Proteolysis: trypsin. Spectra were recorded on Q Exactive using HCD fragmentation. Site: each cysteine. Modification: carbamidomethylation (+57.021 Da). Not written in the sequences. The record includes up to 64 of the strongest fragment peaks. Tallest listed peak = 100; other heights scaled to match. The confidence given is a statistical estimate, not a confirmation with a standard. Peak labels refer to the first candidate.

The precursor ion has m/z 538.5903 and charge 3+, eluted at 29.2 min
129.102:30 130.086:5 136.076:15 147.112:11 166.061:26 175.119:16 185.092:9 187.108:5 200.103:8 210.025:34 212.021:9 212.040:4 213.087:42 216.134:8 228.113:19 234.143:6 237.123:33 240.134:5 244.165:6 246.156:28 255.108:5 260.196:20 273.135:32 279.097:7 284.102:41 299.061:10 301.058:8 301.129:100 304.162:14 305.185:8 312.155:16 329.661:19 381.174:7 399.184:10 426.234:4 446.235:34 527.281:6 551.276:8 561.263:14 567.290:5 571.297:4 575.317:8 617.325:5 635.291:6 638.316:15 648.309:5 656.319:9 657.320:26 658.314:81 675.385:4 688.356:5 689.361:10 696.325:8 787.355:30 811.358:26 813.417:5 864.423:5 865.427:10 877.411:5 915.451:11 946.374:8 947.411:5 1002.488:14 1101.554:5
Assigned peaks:
mz,ion
175.119,y1 +R
246.156,y2 +A
446.235,y4 +AE
561.263,y5 +D
658.314,y6 +P
329.661,y6++
787.355,y7 +E
915.451,y8 +K
1002.488,y9 +S
1101.554,y10 +V
551.276,y10++
657.320,y12++ +PD
301.129,b2 +YH
648.309,y12-H2O++
273.135,a2
185.092,int PD-CO
187.108,int VS
213.087,int PD
216.134,int SK
312.155,int PDV
399.184,int PDVS
527.281,int PDVSK
656.319,int PDVSKE
136.076,immonium Y
Candidates: {"YHPDVSKEPDAEAR": "firm, 99%"}
PTMs: none
Chemical formula: C69H104N20O25
Monoisotopic mass: 1612.7481 Da
Precursor error: +0.6 ppm
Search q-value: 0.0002
Observed mass: 1612.749 Da
Order taken from the database: Y1-H2, P3-D4, A11-E12